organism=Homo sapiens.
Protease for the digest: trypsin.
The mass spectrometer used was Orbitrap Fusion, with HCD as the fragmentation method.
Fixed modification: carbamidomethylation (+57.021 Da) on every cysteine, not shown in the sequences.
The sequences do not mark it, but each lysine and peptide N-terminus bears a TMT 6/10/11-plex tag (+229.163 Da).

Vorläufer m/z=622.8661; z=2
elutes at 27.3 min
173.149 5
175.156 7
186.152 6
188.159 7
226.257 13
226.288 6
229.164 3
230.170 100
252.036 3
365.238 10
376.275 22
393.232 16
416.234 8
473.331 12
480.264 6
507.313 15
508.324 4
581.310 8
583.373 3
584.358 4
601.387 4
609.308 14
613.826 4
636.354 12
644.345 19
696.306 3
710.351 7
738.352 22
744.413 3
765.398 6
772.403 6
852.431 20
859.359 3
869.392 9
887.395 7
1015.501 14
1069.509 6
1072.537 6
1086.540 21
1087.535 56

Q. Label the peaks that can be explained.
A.
376.275	y1
473.331	y2
601.387	y3
416.234	b2
644.345	b4
772.403	b5
583.373	y3-H2O
584.358	y3-NH3
852.431	b6-NH3
744.413	a5
230.170	whole tag

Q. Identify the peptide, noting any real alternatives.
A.
1. ADLDQPK | 0.95